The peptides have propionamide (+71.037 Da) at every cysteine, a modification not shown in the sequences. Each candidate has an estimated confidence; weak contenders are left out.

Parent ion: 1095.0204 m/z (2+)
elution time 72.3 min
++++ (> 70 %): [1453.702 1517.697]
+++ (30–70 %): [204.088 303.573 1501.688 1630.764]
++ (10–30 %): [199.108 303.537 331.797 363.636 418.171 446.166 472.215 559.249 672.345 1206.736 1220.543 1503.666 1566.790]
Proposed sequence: SN(deam)GWILPTVYQGM(ox)YNATTR, 55%
Observed mass: 2188.026 Da
Explained peaks: 418.171 is a4 | 446.166 is b4 | 472.215 is int N(deam)GWI | 559.249 is b5 | 672.345 is b6 | 1220.543 is y10 | 1453.702 is y13-64 | 1517.697 is y13 | 1566.790 is y14-64 | 1630.764 is y14

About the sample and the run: Species sampled: Bos taurus. The sample: strain: German Holstein; material: kidney cortex and medulla; medium: total mixed ration, 15% crude protein. The protease here was trypsin. These spectra were measured on Q Exactive HF.